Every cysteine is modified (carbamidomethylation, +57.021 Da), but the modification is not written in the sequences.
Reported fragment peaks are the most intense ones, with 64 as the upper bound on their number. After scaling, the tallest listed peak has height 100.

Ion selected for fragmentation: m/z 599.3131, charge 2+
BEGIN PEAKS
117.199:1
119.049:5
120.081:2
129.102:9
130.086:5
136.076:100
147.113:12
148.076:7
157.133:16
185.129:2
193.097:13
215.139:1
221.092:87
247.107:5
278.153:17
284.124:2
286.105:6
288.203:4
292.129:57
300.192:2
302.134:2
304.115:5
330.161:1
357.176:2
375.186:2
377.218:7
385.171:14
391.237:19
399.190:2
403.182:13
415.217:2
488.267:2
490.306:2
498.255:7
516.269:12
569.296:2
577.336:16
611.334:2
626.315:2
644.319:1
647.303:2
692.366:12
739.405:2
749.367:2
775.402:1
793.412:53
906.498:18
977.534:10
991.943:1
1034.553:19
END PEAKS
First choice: YGAITDSVIMK
Match confidence: 99%
Close rivals: none in contention
Modifications: none | Theoretical neutral mass: 1196.6111 Da | Mass error: +0.4 ppm | Intensity explained: 85% | Backbone bonds with an ion: 10 of 10 | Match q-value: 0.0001 | Precursor neutral mass: 1196.612 Da
Ion assignments: 129.102 = y1-H2O | 130.086 = y1-NH3 | 136.076 = Y immonium | 147.113 = y1 | 157.133 = internal AI-CO | 185.129 = internal AI | 193.097 = a2 | 215.139 = internal IT | 221.092 = b2 | 278.153 = y2 | 284.124 = internal DSV-H2O | 286.105 = internal TDS-H2O | 292.129 = b3 | 300.192 = internal SVI | 302.134 = internal DSV | 304.115 = internal TDS | 391.237 = y3 | 403.182 = internal TDSV | 415.217 = internal DSVI | 490.306 = y4 | 577.336 = y5 | 692.366 = y6 | 775.402 = y7-H2O | 793.412 = y7 | 906.498 = y8 | 977.534 = y9 | 1034.553 = y10

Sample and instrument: Protease: trypsin. The peptides were measured on Q Exactive.